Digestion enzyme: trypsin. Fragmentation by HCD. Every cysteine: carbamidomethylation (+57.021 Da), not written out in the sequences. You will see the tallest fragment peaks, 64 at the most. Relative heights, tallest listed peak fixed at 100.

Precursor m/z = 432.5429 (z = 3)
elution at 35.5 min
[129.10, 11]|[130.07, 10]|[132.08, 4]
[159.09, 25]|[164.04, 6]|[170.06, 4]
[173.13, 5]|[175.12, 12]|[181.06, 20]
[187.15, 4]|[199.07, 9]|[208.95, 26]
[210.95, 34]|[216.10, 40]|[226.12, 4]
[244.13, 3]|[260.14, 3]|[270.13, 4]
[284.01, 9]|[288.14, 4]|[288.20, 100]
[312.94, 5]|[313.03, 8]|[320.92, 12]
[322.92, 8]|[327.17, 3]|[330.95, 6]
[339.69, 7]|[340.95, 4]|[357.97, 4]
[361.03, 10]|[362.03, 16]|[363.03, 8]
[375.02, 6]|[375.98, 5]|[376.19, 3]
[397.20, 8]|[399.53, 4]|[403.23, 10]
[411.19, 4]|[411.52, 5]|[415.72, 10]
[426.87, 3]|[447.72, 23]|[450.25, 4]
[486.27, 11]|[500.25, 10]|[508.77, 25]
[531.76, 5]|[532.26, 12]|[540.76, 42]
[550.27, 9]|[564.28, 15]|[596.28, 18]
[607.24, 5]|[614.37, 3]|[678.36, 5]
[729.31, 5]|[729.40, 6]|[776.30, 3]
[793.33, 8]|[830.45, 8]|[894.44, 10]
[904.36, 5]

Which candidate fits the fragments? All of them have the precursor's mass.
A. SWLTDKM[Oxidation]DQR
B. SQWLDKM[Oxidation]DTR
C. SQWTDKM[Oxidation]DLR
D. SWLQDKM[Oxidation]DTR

Answer: C

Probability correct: 99%
Annotation: 159.09 = imm. W | 175.12 = y1 | 199.07 = b2-NH3 | 216.10 = b2 | 244.13 = internal DK | 260.14 = internal WT-CO | 270.13 = internal WT-H2O | 288.14 = internal WT | 288.20 = y2 | 339.69 = y5++ | 397.20 = y6++ | 403.23 = y3 | 415.72 = y7-CH4SO++ | 426.87 = precursor-NH3+++ | 447.72 = y7++ | 486.27 = y4-CH4SO | 508.77 = y8-CH4SO++ | 531.76 = y8-H2O++ | 532.26 = y4-H2O | 540.76 = y8++ | 550.27 = y4 | 596.28 = y9-NH3++ | 614.37 = y5-CH4SO | 678.36 = y5 | 729.40 = y6-CH4SO | 894.44 = y7